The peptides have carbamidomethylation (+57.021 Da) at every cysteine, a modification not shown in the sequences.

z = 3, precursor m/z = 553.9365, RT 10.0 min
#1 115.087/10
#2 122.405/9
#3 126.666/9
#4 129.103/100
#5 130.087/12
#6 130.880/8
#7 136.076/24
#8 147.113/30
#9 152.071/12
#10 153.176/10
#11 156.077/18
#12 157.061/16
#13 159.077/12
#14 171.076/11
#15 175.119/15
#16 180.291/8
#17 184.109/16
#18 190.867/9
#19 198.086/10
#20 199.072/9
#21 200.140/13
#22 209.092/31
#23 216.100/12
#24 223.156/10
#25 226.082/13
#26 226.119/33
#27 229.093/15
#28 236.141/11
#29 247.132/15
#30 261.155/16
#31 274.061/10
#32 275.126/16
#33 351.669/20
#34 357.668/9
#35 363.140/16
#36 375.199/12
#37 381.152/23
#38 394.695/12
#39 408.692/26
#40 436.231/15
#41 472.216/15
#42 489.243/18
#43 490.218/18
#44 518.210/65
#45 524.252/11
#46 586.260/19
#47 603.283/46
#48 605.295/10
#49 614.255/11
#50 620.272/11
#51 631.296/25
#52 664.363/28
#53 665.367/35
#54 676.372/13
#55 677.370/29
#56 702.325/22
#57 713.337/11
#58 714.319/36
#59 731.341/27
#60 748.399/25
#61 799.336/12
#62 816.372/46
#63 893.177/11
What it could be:
* NEHHIANIQNNNNK - 0.99
PTMs: none
Theoretical neutral mass: 1658.7873 Da
Error: +0.2 ppm
Matched intensity: 55%
Cleavages seen: 11 of 13
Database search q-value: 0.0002
Precursor neutral mass: 1658.788 Da
Fragment matches:
147.113 → y1
261.155 → y2
375.199 → y3
489.243 → y4
603.283 → y5
731.341 → y6
381.152 → b3
518.210 → b4
631.296 → b5
702.325 → b6
351.669 → b6 2+
816.372 → b7
408.692 → b7 2+
129.103 → y1-H2O
130.087 → y1-NH3
472.216 → y4-NH3
586.260 → y5-NH3
714.319 → y6-NH3
226.082 → b2-H2O
363.140 → b3-H2O
216.100 → a2
490.218 → a4
229.093 → internal NN
247.132 → internal HH-CO
275.126 → internal HH
436.231 → internal HIAN

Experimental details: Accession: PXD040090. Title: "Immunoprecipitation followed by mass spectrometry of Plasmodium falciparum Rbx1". Sample: Plasmodium falciparum 3D7. Interaction partners of the Plasmodium falciparum RING-box protein Rbx1 were identified by Myc-Trap immunoprecipitation from parasites episomally expressing myc-tagged PfRbx1. Wild type D10 parasites processed the same way served as the control, with three experiments each. The sample: treatment: Myc-Trap immunoprecipitation; extract: anti-Myc immunoprecipitate eluate. The protein sample was treated with trypsin for digestion. Run on Q Exactive HF, fragmented with HCD.